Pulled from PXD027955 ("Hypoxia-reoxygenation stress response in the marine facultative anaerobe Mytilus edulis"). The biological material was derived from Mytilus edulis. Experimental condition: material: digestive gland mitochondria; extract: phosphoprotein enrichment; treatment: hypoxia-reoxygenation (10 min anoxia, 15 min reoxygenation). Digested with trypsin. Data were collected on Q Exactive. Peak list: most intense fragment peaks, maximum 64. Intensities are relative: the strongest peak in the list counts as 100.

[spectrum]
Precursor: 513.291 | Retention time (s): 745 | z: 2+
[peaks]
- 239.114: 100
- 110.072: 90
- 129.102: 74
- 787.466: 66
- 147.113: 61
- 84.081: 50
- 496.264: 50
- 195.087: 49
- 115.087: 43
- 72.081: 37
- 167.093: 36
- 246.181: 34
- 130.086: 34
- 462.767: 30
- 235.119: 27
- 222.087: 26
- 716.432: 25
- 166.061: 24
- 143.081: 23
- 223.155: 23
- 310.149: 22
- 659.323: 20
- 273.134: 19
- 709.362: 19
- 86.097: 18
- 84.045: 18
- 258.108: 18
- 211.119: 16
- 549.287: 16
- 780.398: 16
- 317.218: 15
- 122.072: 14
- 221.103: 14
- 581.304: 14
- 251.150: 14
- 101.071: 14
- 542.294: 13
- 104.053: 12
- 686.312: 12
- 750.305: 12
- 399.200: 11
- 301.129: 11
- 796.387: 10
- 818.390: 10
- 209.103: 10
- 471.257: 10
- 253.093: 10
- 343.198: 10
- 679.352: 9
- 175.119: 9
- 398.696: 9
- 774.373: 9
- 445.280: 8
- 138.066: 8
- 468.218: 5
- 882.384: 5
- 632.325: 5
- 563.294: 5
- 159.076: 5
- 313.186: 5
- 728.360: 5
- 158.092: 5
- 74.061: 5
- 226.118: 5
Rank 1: THAGTLQAVK
Confidence: 99%
Modified residues: none; Elemental formula: C44H76N14O14; Share of listed intensity explained: 59%; Order taken from the database: G4-T5
Annotation:
- 147.113: y1
- 246.181: y2
- 317.218: y3
- 445.280: y4
- 716.432: y7
- 787.466: y8
- 462.767: y9 2+
- 239.114: b2
- 310.149: b3
- 468.218: b5
- 581.304: b6
- 709.362: b7
- 780.398: b8
- 129.102: y1-H2O
- 130.086: y1-NH3
- 221.103: b2-H2O
- 563.294: b6-H2O
- 74.061: a1
- 211.119: a2
- 159.076: int. GT
- 209.103: int. HA
- 313.186: int. LQA
- 343.198: int. TLQ
- 72.081: imm. V
- 84.045: imm. Q-NH3
- 84.081: imm. K-NH3
- 86.097: imm. L/I
- 101.071: imm. Q
- 110.072: imm. H